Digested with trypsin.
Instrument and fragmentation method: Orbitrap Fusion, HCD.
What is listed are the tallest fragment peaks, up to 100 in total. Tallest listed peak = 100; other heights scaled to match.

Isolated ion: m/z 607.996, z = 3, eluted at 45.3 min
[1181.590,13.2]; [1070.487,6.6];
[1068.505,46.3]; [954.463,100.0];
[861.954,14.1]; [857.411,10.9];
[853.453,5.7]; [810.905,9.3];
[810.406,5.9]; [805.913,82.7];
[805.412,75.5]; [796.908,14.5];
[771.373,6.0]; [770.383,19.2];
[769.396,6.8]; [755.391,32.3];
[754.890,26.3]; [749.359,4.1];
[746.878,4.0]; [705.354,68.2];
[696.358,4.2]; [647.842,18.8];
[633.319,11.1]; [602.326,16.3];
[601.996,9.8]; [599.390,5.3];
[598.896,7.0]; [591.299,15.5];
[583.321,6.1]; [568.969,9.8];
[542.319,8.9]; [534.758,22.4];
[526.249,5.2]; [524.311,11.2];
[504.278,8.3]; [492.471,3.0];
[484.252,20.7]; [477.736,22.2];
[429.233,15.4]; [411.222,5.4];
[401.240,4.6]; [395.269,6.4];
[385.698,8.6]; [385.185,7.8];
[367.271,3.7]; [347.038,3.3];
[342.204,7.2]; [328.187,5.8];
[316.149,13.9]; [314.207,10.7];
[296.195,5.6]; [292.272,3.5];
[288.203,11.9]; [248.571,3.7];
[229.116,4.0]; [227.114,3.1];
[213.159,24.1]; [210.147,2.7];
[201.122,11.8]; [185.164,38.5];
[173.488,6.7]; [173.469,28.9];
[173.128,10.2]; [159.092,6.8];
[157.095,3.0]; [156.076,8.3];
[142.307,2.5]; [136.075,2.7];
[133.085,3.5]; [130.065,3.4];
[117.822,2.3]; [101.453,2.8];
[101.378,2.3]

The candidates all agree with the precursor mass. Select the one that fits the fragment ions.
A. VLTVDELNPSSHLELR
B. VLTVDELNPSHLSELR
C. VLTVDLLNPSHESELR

Answer: C

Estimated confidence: 99%
Annotated peaks: y8 (954.46) | y14 2+ isotope (805.91) | y14 2+ (805.41) | y12 2+ (705.35) | y9 (1068.51) | a2 (185.16) | y13 2+ isotope (755.39) | y13 2+ (754.89) | b2 (213.16) | y9 2+ (534.76) | y8 2+ (477.74) | y6 (770.38) | y11 2+ (647.84) | precursor-H2O 3+ isotope (602.33) | y10 2+ (591.30) | internal-LTVD (429.23) | y15 2+ (861.95) | internal-TVD (316.15) | y10 (1181.59) | y2 (288.20) | internal-TV (201.12) | y5 (633.32) | y7 (857.41) | b3 (314.21) | internal-TV-CO (173.13) | precursor-H2O 3+ (602.00) | y6 2+ (385.70) | y4 (504.28) | internal-DLL (342.20) | b4-H2O (395.27) | internal-VDL (328.19) | b3-H2O (296.20) | y9-NH3 2+ (526.25) | internal-DL (229.12)